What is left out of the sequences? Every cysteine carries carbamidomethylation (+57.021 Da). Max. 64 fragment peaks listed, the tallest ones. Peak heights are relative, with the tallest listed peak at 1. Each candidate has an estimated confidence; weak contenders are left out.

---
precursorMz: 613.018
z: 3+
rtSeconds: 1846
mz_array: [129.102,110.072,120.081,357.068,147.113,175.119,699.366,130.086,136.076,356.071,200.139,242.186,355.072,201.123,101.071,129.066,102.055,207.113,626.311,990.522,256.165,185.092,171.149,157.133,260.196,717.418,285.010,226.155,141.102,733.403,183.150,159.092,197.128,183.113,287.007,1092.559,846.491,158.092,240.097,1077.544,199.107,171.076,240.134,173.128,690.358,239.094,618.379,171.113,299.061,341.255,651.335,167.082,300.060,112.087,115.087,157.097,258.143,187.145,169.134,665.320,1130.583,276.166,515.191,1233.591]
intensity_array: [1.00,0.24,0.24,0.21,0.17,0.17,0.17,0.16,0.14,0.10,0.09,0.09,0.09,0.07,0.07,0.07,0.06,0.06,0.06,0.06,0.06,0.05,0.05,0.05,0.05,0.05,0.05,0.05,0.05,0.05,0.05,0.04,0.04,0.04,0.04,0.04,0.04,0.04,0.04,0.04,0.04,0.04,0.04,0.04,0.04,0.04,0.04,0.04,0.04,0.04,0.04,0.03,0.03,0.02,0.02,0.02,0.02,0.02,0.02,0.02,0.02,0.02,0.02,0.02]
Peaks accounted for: y1 147.113; y2 260.196; y5 618.379; y6 733.403; y7 846.491; y12²⁺ 699.366; b2 242.186; b3 341.255; y1-H2O 129.102; y1-NH3 130.086; y12-H2O²⁺ 690.358; internal PTTDHI 665.320; Imm-E 102.055; Imm-H 110.072
Match: LKVVPTTDHIDTEKLK
How sure: almost certain, 99%
Next best: none found
Mods: none; Formula: C82H141N21O26; Theoretical neutral mass: 1836.0357 Da; Intensity explained: 43%; Source protein: TIP41-like protein (TIPRL, O75663); Measured neutral mass: 1836.032 Da

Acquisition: Biological source: Homo sapiens. Conditions of this sample: material: primary fibroblasts; treatment: interleukin 1-beta; extract: cytoplasmic fraction; method: Q Exactive, data-dependent, label-free. The proteins underwent trypsin digestion. Fragmentation used: HCD.